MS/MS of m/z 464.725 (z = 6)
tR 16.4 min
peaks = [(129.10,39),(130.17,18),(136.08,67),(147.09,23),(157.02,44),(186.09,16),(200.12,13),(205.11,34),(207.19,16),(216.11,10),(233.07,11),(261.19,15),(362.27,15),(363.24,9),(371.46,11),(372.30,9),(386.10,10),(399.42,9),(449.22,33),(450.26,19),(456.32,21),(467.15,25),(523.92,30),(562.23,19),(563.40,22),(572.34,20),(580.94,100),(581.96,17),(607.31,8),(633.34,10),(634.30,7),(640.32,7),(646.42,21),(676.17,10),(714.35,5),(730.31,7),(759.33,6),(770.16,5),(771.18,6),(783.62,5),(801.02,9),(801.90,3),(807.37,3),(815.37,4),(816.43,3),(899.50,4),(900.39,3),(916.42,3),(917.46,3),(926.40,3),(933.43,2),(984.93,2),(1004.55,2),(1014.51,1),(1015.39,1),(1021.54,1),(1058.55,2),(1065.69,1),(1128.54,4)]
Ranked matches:
* YSAHSSHVTNVSFTHNDSHLISTGGK - 0.90
PTMs: none
Elemental formula: C119H179N37O41
Matched intensity: 35%
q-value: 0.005
Source protein: Echinoderm microtubule-associated protein-like 4 (Eml4, Q3UMY5)
Neutral mass: 2782.306 Da
Order taken from the database: Y1-V11, S12-F13, T14-H15, S18-L20
Peak annotations: 129.10 = y1-H2O | 136.08 = imm. Y | 147.09 = y1 | 186.09 = y2-H2O | 233.07 = b2-H2O | 261.19 = y3 | 362.27 = y4 | 449.22 = y5 | 456.32 = y13 3+ | 562.23 = y6 | 633.34 = b6 or y12 2+ | 801.02 = y15 2+ | 899.50 = y9 | 1014.51 = y10 | 1128.54 = y11

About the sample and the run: Proteins were proteolysed with trypsin. Precursors were fragmented using HCD; instrument: Orbitrap Fusion. Fragment m/z values are accurate only to about 0.5.